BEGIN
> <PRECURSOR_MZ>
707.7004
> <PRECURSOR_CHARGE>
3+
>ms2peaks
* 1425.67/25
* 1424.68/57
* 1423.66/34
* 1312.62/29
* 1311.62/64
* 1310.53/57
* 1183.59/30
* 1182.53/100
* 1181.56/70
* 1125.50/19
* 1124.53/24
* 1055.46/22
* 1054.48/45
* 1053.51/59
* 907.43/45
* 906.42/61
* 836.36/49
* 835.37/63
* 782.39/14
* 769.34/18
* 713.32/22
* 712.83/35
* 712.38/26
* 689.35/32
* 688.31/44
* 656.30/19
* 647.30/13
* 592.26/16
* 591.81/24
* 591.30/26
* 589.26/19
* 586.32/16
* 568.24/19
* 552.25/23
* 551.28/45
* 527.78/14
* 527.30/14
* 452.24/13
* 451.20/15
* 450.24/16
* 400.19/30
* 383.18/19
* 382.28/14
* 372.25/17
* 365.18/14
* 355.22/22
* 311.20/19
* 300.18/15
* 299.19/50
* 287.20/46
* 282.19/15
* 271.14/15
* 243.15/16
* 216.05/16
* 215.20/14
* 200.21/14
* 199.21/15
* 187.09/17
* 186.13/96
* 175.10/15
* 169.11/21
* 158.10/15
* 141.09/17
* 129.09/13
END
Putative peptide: ANLTNAILEGAFAFHTQFR
Probability correct: 99%
Modifications: none
Elemental formula: C97H145N27O27
Error: -0.4 ppm
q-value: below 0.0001
Protein's organism: Trichodesmium erythraeum
Measured neutral mass: 2120.079 Da
Annotation:
- 158.10: a2 or y1-NH3
- 169.11: b2-NH3
- 175.10: y1
- 186.13: b2
- 271.14: a3
- 282.19: b3-NH3
- 299.19: b3
- 382.28: b4-H2O
- 383.18: b4-NH3
- 400.19: b4
- 450.24: y3
- 527.30: y8^2
- 551.28: y4
- 568.24: b6-NH3
- 591.30: y10^2
- 656.30: y11^2
- 688.31: y5
- 712.83: y12^2
- 769.34: y13^2
- 835.37: y6
- 906.42: y7
- 907.43: y7+i
- 1053.51: y8
- 1054.48: y8+i
- 1124.53: y9
- 1125.50: y9+i
- 1181.56: y10
- 1310.53: y11
- 1423.66: y12

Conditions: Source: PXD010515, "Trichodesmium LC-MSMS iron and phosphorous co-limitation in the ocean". The sample was taken from Trichodesmium erythraeum IMS101. Sample details: strain: IMS101. The proteins were cleaved with trypsin. MS/MS acquired on Orbitrap Fusion. Fragment tolerance: 0.5 m/z.